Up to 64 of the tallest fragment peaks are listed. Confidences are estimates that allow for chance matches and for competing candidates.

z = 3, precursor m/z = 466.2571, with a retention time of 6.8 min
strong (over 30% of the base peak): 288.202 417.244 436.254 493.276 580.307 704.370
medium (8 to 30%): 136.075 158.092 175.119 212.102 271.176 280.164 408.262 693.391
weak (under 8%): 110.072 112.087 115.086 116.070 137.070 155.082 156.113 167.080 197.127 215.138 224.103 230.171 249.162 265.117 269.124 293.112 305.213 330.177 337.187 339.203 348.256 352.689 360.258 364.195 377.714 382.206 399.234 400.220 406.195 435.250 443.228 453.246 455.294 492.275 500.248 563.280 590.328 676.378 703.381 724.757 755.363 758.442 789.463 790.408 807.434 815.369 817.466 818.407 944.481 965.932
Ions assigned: imm R-NH3 (112.087), imm Y (136.075), int. GP (155.082), y1-NH3 (158.092), y1 (175.119), int. PN (212.102), int. YE-CO (265.117), int. GPN (269.124), y2-NH3 (271.176), y2 (288.202), int. YE (293.112), cleaved tag (305.213), int. GPNI (382.206), y3-H2O (399.234), y3-NH3 (400.220), int. IYE (406.195), a1 (408.262), y3 (417.244), b1 (436.254), b2 (493.276), y4-NH3 (563.280), y4 (580.307), b3 (590.328), a4 (676.378), y5 (693.391), b4 (704.370), y6-NH3 (790.408), y6 (807.434), y8-NH3 (944.481)
Leading candidate: (+304.21)-MGPNIYELR
Confidence: very strong, 99%
Mods: a TMTpro tag on the N-terminus | Molecular formula: C56[13C]7H102N14[15N]2O17S | Error: -0.7 ppm | Bonds covered: 8 of 8 | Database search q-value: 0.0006 | Species: Homo sapiens | Observed mass: 1395.749 Da | Order not fixed by the main ion series: none

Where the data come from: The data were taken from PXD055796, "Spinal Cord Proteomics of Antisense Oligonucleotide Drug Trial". The sample was sourced from Homo sapiens. Conditions of this sample: run type: fraction series; material: spinal cord tissue; extract: high-pH reversed-phase peptide fraction; fraction: 87. The protease used was trypsin. Acquisition: HCD on Orbitrap Astral.